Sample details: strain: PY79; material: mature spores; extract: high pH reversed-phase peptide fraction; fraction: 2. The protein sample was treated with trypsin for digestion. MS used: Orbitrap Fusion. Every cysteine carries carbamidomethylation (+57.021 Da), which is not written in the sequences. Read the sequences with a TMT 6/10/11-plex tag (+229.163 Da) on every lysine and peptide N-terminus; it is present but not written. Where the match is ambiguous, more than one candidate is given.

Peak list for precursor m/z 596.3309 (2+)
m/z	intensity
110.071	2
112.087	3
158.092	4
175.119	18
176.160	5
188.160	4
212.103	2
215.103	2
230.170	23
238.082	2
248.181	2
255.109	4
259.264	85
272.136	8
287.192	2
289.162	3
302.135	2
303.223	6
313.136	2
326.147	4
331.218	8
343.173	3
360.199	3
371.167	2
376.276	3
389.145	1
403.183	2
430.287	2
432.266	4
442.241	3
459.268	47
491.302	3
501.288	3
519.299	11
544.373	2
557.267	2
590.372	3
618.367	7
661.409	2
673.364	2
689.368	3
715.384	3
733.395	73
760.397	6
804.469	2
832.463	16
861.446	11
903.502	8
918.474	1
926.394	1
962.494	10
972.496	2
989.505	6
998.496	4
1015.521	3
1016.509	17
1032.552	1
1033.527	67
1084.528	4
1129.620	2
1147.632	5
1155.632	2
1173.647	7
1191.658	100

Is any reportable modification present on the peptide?
No modifications to list.

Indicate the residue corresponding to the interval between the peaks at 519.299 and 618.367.
It works out to 99.068, which fits valine (V) (residue mass 99.068).

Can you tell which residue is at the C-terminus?
Arginine, i.e. R.

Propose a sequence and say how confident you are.
TTSVDVANR
Conf.: confident
Runners-up: n/a

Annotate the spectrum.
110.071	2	?
112.087	3	imm. R-NH3
158.092	4	y1-NH3
175.119	18	y1
176.160	5	?
188.160	4	?
212.103	2	?
215.103	2	?
230.170	23	tag ion
238.082	2	?
248.181	2	?
255.109	4	?
259.264	85	?
272.136	8	y2-NH3
287.192	2	?
289.162	3	y2
302.135	2	int. SVD
303.223	6	a1
313.136	2	?
326.147	4	?
331.218	8	b1
343.173	3	y3-NH3
360.199	3	y3
371.167	2	?
376.276	3	?
389.145	1	?
403.183	2	int. TSVD
430.287	2	?
432.266	4	b2
442.241	3	y4-NH3
459.268	47	y4
491.302	3	a3
501.288	3	b3-H2O
519.299	11	b3
544.373	2	?
557.267	2	y5-NH3
590.372	3	a4
618.367	7	b4
661.409	2	?
673.364	2	y6
689.368	3	?
715.384	3	b5-H2O
733.395	73	b5
760.397	6	y7
804.469	2	a6
832.463	16	b6
861.446	11	y8
903.502	8	b7
918.474	1	?
926.394	1	?
962.494	10	?
972.496	2	?
989.505	6	?
998.496	4	?
1015.521	3	?
1016.509	17	?
1032.552	1	?
1033.527	67	?
1084.528	4	?
1129.620	2	?
1147.632	5	?
1155.632	2	?
1173.647	7	?
1191.658	100	precursor

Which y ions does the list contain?
y1, y2, y3, y4, y6, y7 and y8.

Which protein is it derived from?
Putative ribosomal RNA large subunit methyltransferase YwbD (ywbD, P39587), residues 246 to 254.